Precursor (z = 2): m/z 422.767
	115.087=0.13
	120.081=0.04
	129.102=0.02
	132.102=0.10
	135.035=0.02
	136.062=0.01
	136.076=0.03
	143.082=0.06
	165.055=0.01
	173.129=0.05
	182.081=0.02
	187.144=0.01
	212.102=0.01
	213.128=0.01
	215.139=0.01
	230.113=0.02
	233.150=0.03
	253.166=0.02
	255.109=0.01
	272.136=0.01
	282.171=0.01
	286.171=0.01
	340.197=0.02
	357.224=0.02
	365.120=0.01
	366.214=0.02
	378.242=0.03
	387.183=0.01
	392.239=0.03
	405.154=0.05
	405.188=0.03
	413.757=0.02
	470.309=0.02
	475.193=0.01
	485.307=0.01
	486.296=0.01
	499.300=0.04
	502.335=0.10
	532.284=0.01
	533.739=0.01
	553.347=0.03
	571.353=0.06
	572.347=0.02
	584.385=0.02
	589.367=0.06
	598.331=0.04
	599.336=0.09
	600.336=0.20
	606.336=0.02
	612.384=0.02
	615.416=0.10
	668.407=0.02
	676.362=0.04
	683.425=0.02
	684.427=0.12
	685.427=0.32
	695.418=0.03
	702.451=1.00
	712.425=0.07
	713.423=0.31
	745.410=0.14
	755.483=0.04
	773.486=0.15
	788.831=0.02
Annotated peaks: 115.087 = a2, 132.102 = y1, 143.082 = b2, 212.102 = b3-18, 215.139 = y2-18, 230.113 = b3, 233.150 = y2, 357.224 = b7(2+), 378.242 = y7-18(2+), 413.757 = parent-18(2+), 470.309 = internal SLRL, 485.307 = y4-17, 499.300 = b5, 502.335 = y4, 584.385 = a6, 612.384 = b6, 615.416 = y5, 685.427 = y6-17, 695.418 = b7-18, 702.451 = y6, 713.423 = b7, 755.483 = y7-18, 773.486 = y7
Likeliest peptide: AASLRLTL (prob. 0.99)
Modified residues: none | Molecular formula: C37H69N11O11 | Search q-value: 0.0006 | Measured neutral mass: 843.519 Da

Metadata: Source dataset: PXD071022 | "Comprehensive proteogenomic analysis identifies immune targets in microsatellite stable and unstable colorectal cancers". Organism(s): Homo sapiens. Sample conditions: material: primary tumor tissue (colon); clinical group: colorectal adenocarcinoma; extract: HLA class I peptides (W6/32 immunoprecipitation). The analysis was done without digesting the sample with a protease. Measured on Orbitrap Ascend.